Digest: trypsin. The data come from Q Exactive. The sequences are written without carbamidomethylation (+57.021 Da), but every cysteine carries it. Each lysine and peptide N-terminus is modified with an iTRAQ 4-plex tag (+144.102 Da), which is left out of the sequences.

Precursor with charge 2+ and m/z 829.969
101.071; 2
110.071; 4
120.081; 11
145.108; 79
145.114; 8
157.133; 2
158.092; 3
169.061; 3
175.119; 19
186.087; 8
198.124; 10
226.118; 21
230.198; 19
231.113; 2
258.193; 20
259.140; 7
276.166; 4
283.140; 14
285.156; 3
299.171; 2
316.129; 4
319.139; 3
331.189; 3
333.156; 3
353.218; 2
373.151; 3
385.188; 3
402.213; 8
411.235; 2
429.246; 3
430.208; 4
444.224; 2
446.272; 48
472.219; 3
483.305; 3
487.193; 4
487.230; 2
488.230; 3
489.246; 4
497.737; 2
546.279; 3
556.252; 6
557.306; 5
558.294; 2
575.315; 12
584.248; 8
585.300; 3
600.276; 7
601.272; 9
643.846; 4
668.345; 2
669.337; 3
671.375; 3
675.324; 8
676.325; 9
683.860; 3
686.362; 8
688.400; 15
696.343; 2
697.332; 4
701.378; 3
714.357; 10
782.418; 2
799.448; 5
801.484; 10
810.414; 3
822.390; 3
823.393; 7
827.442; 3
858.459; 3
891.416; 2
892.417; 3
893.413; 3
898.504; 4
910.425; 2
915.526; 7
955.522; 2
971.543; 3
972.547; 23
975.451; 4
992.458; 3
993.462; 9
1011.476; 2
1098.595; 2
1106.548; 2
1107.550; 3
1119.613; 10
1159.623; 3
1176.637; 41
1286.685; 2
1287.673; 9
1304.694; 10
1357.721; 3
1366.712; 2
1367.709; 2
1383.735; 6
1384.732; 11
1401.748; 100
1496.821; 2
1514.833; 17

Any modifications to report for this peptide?
No, nothing to report.

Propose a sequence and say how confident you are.
IPQGFGNLLEGLTR
ID confidence: 99%

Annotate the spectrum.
{"175.119": "y1 +R", "276.166": "y2 +T", "446.272": "y4 +GL", "575.315": "y5 +E", "688.400": "y6 +L", "801.484": "y7 +L", "915.526": "y8 +N", "972.547": "y9 +G", "1119.613": "y10 +F", "1176.637": "y11 +G", "1304.694": "y12 +Q", "1401.748": "y13 +P", "701.378": "y13 2+", "258.193": "b1 +I", "483.305": "b3 +PQ", "858.459": "b7", "971.543": "b8 +L", "158.092": "y1-NH3", "259.140": "y2-NH3", "429.246": "y4-NH3", "557.306": "y5-H2O", "558.294": "y5-NH3", "671.375": "y6-NH3", "898.504": "y8-NH3", "955.522": "y9-NH3", "1286.685": "y12-H2O", "1287.673": "y12-NH3", "643.846": "y12-H2O 2+", "1383.735": "y13-H2O", "1384.732": "y13-NH3", "230.198": "a1", "186.087": "int. QG", "198.124": "int. PQ-CO", "226.118": "int. PQ", "283.140": "int. PQG", "285.156": "int. GNL", "319.139": "int. FGN", "333.156": "int. QGF", "430.208": "int. PQGF", "487.230": "int. PQGFG", "601.272": "int. PQGFGN", "101.071": "imm(Q)", "120.081": "imm(F)", "145.108": "whole tag"}

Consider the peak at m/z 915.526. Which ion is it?
Assignment for m/z 915.526: y8, i.e. the last 8 residues (NLLEGLTR), charge 1+.

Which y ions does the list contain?
y1, y2, y4, y5, y6, y7, y8, y9, y10, y11, y12 and y13.

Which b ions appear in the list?
b1, b3, b7 and b8.